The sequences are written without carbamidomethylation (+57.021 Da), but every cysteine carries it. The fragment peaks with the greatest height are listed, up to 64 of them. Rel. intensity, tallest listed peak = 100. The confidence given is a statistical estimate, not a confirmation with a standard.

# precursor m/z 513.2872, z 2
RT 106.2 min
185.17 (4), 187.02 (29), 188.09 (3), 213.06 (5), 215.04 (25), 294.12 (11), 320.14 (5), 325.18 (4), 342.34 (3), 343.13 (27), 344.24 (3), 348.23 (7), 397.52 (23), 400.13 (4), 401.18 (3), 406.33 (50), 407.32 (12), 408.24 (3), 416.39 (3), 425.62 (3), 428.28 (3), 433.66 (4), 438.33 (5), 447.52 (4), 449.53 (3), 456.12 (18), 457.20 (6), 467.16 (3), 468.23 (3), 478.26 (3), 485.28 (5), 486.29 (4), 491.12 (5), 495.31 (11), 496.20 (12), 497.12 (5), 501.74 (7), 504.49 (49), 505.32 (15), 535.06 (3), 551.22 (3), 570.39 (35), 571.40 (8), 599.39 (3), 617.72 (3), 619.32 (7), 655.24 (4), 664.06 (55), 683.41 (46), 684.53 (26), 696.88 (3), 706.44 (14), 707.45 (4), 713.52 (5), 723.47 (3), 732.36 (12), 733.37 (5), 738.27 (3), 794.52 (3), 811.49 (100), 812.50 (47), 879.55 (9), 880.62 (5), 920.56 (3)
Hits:
1. DVQIYLFK: almost certain, 99%
Calculated mass: 1024.5593 Da; Intensity explained: 65%; Bond coverage: 6 of 7; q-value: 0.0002; Source protein: Uncharacterized protein YceG (yceG, O34809); Order taken from the database: D1-V2
Peak annotations: 294.12 [y2]; 570.39 [y4]; 683.41 [y5]; 811.49 [y6]; 406.33 [y6++]; 215.04 [b2]; 343.13 [b3]; 619.32 [b5]; 732.36 [b6]; 879.55 [b7]; 794.52 [y6-NH3]; 325.18 [b3-H2O]; 438.33 [b4-H2O]; 187.02 [a2]; 456.12 [b4 or y7++]; 504.49 [p-H2O++]; 571.40 [y4 iso1]; 684.53 [y5 iso1]; 733.37 [b6 iso1]; 812.50 [y6 iso1]; 880.62 [b7 iso1]

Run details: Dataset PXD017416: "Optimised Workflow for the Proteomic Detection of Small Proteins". The sample comes from Bacillus subtilis subsp. subtilis str. 168. Experimental condition: strain: 168 trp+; material: cells; extract: trypsin digest; method: LTQ Orbitrap Elite, CID. The enzyme used for digestion was trypsin. The experiment used CID for fragmentation. Fragment tolerance: 0.5 m/z.